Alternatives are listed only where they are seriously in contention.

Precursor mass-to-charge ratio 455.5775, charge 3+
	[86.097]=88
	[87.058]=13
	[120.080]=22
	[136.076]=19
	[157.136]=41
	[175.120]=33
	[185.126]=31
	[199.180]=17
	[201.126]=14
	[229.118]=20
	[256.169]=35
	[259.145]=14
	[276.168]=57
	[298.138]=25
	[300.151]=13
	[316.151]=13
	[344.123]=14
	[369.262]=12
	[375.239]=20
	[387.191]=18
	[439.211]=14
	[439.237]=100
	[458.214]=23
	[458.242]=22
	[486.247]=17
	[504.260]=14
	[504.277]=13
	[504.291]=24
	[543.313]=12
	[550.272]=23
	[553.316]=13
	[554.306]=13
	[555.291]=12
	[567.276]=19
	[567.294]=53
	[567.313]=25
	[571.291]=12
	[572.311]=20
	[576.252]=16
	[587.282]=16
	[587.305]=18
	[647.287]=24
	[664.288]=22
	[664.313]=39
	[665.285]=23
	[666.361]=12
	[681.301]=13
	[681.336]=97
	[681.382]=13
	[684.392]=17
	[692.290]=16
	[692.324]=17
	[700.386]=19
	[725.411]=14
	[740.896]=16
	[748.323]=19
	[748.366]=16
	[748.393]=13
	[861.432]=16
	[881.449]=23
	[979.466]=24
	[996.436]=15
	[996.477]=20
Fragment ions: 175.12 (y1 +R), 276.17 (y2 +T), 439.24 (y3 +Y), 567.29 (y4 +Q), 681.34 (y5 +N), 881.45 (y7 +SL), 996.48 (y8 +D), 555.29 (y9^2 +I), 185.13 (b2 +IA), 256.17 (b3 +A), 684.39 (b7), 259.15 (y2-NH3), 550.27 (y4-NH3), 664.31 (y5-NH3), 979.47 (y8-NH3), 157.14 (a2), 201.13 (SL internal), 229.12 (ID internal), 316.15 (IDS internal), 387.19 (AIDS internal), 86.10 (imm. L/I), 136.08 (imm. Y)
Hits: {"IAAIDSLNQYTR": "firm"}
Modified residues: none
Precursor error: +0.8 ppm
Share of listed intensity explained: 53%
Bonds covered: 9 of 11
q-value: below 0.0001
Protein match: Kynurenine--oxoglutarate transaminase 3 (KYAT3, Q6YP21)
Organism: Homo sapiens
Residues the ladder does not order: I1-A2, S6-L7

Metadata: Biological source: Homo sapiens. Sample conditions: material: induced pluripotent stem cells; strain: 32R1-P32. For digestion, trypsin was used. Spectra were acquired on TripleTOF 5600.